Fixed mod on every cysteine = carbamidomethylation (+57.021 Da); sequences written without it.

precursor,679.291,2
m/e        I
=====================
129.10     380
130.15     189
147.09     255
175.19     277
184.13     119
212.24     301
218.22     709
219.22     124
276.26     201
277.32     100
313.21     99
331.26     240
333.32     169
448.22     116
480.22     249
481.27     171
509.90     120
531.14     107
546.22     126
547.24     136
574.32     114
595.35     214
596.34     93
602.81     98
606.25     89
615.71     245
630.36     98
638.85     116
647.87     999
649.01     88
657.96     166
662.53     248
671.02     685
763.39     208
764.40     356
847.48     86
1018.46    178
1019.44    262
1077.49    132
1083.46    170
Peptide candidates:
- M(ox)KGDM(ox)PADFDAK, probability 99%
PTMs: oxidation on M1 and oxidation on M5 | Monoisotopic mass: 1356.5690 Da | Intensity explained: 29% | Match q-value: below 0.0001 | Order not shown by the fragments: M1-K2, G3-D4, M5-D8, F9-D10
Matched peaks:
| m/z | ion |
|---|---|
| 218.22 | y(2) |
| 129.10 | y(1)-H2O |
| 147.09 | y(1) |
| 480.22 | y(4) |
| 595.35 | y(5) or b(5) |
| 763.39 | y(7) or b(7) |
| 276.26 | b(2) |
| 333.32 | y(3) or b(3) |
| 448.22 | b(4) |
| 606.25 | y(11) 2+ or b(11) 2+ |

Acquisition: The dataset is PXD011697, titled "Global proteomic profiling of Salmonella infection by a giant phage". The sample: organism: Salmonella enterica serovar Typhimurium; material: cells; medium: M9CA medium with glucose. Enzyme used for proteolysis: trypsin. MS/MS acquired on Orbitrap Fusion Lumos. Low-resolution MS/MS; allow 0.5 m/z on fragment masses.